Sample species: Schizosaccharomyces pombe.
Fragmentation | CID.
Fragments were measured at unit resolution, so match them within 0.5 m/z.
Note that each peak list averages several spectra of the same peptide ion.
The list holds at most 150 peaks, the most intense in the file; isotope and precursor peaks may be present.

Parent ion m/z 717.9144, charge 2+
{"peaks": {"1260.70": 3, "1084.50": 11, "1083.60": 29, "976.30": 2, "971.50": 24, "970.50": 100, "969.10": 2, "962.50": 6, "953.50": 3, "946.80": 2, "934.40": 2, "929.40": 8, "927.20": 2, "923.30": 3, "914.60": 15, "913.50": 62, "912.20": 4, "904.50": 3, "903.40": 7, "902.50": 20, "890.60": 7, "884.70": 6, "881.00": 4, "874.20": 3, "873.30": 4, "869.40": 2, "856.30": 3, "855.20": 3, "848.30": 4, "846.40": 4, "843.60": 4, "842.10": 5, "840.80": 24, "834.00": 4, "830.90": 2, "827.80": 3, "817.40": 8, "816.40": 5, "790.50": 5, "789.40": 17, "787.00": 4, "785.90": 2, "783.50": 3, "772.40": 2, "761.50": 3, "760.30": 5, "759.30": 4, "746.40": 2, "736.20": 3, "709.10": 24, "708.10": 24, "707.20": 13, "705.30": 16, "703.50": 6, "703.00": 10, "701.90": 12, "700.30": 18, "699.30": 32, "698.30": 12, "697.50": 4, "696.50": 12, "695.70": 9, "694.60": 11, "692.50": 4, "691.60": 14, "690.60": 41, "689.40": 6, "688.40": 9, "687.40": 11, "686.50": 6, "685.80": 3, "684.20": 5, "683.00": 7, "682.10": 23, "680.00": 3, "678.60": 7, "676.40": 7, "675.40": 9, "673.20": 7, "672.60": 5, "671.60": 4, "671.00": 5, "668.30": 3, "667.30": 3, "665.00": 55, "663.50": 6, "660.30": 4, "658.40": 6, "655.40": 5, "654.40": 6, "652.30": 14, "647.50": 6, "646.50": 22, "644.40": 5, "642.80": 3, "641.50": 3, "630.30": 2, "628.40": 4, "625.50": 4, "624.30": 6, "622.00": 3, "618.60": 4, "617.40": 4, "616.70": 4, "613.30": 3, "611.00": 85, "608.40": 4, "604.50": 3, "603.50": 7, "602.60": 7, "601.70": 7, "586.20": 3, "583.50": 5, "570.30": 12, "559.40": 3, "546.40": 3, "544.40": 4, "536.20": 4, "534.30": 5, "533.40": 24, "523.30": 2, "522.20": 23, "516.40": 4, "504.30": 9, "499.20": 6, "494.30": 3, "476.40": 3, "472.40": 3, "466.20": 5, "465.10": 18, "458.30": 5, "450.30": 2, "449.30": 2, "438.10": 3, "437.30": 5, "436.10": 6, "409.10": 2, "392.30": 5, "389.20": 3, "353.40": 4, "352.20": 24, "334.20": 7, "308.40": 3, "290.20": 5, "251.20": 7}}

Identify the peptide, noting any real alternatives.
TIHLGPGILPNFR
Probability correct: 0.99

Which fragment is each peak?
334.20	b3-H2O
352.20	b3
353.40	b3 isotope
436.10	y3
465.10	b4
466.20	b4 isotope
494.30	a5
504.30	b5-H2O
522.20	b5
523.30	b5 isotope
611.00	y11 2+
646.50	y5
647.50	y5 isotope
709.10	p-H2O 2+
789.40	b8
790.50	b8 isotope
816.40	y7
902.50	b9
903.40	b9 isotope
913.50	y8
914.60	y8 isotope
953.50	y9-NH3
970.50	y9
971.50	y9 isotope
1083.60	y10
1084.50	y10 isotope
1260.70	b12

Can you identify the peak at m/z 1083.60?
Ion y10 is the peak at m/z 1083.60: the last 10 residues (LGPGILPNFR), charge 1+.

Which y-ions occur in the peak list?
y3, y5, y7, y8, y9, y10 and y11.

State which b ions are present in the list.
b3, b4, b5, b8, b9 and b12.